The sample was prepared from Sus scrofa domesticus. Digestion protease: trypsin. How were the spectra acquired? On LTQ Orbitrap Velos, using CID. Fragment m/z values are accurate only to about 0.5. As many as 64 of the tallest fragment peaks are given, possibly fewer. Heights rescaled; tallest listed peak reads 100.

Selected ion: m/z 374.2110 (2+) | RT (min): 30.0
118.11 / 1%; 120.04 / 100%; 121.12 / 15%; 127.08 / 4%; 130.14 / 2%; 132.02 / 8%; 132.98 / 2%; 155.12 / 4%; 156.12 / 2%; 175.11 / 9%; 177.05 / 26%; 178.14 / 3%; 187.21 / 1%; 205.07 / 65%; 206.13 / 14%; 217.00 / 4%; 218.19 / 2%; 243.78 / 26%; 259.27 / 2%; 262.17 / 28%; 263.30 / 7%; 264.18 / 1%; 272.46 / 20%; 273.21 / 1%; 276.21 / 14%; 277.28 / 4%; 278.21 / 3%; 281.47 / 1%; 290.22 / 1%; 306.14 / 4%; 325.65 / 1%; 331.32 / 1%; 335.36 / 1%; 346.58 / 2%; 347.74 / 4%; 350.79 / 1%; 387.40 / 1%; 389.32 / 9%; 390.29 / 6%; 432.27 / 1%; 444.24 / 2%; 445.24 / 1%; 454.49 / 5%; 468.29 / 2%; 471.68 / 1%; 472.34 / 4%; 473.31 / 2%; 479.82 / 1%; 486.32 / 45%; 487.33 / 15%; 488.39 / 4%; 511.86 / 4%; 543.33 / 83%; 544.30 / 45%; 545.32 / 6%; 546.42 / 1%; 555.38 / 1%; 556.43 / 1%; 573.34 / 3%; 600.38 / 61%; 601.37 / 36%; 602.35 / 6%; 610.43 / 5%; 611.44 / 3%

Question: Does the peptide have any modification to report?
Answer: No, none.

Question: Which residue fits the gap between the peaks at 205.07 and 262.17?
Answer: Measured gap 57.10 versus residue mass 57.02: a match to glycine (G).

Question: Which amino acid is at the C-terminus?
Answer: R, that is, arginine.

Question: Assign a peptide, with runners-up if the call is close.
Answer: FGGPLTR
Confidence in the match: high, 99%

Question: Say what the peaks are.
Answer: 175.11 y1; 177.05 a2; 205.07 b2; 243.78 y4 2+; 262.17 b3; 272.46 y5 2+; 276.21 y2; 389.32 y3; 468.29 y4-H2O; 472.34 b5; 473.31 b5 iso1; 486.32 y4; 487.33 y4 iso1; 543.33 y5; 573.34 b6; 600.38 y6

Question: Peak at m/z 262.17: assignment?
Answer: m/z 262.17 is labelled b3, which refers to the first 3 residues (FGG), charge 1+.

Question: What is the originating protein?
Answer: Protein MENT (C4H1orf56, A0A8D0XNL4), residues 40 to 46 (shared; other genes: 1).